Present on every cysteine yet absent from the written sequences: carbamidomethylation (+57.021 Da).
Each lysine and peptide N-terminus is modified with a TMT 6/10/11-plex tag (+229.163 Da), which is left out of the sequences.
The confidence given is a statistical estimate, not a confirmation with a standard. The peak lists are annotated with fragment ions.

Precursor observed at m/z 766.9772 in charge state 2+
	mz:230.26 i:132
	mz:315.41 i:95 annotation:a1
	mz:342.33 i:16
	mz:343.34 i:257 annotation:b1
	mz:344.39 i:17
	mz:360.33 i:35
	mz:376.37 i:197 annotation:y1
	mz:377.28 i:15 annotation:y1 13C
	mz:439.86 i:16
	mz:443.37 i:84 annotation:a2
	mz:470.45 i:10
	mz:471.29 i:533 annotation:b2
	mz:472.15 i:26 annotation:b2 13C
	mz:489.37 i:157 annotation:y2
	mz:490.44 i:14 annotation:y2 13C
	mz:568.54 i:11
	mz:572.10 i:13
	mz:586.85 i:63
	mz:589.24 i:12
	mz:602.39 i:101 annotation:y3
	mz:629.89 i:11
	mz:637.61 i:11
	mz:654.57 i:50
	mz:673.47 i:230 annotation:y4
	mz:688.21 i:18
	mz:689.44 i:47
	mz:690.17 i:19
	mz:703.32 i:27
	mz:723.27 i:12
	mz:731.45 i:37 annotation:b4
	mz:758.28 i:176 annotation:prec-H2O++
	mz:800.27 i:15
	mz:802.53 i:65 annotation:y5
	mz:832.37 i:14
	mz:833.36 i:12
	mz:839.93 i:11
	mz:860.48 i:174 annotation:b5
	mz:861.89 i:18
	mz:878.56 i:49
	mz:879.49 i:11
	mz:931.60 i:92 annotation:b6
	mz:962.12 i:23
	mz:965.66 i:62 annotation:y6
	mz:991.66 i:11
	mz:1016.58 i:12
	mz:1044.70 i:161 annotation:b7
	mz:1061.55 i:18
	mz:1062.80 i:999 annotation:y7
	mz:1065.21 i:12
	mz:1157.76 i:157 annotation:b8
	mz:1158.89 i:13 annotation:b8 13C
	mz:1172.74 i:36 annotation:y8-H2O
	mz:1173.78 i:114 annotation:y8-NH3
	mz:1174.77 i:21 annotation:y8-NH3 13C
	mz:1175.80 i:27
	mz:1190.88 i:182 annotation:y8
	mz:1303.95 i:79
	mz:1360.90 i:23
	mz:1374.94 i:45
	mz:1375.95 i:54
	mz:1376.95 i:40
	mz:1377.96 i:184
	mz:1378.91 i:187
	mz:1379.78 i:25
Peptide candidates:
#1 LQPYEALLK	very high
Calculated mass: 1531.9380 Da
Backbone bonds with an ion: 8 of 8
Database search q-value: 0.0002
Protein match: U3 small nucleolar RNA-associated protein 15 (PAPYR_1865, A0ABQ8UVH2)
Protein positions: 434-442
Organism: Paratrimastix pyriformis
Neutral mass: 1531.940 Da

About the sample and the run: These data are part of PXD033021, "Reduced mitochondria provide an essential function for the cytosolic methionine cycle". Organism: Paratrimastix pyriformis. Sample conditions: material: cells; tmt channels: differential centrifugation subcellular fractions (LOPIT). Proteins were proteolysed with trypsin. The instrument was Orbitrap Fusion, and the fragmentation method was CID. The fragment scans are low resolution (about ±0.5 m/z).